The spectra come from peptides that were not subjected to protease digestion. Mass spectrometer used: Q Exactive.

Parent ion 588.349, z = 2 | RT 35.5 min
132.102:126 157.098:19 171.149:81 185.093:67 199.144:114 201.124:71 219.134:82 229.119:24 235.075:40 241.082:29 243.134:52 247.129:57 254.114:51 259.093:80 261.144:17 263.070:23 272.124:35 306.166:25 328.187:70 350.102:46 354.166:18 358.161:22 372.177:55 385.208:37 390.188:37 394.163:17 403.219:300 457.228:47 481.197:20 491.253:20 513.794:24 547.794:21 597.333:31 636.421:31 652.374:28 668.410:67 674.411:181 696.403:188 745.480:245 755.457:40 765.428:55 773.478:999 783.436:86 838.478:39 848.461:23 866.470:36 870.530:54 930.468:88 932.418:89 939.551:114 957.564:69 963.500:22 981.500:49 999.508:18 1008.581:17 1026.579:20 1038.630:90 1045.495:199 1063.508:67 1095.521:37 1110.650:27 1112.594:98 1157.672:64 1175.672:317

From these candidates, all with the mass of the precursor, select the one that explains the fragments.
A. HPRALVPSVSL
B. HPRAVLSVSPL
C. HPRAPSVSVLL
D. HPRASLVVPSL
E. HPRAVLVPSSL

It is E, HPRAVLVPSSL. Number of matched b and y ions: 5 for A, 3 for B, 2 for C, 4 for D and 9 for E.

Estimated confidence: 0.99
Marked peaks:
y1+	132.102
int(PS-CO)	157.098
int(PS)	185.093
y2-H2O+	201.124
y2+	219.134
int(PSS-H2O)	254.114
int(PSS)	272.124
y3+	306.166
y4-H2O+	385.208
y4+	403.219
b10-H2O++	513.794
int(PRAVLV)	636.421
b6+	674.411
a7+	745.480
b7+	773.478
b8+	870.530
b9-H2O+	939.551
b9+	957.564
b10-H2O+	1026.579
y10+	1038.630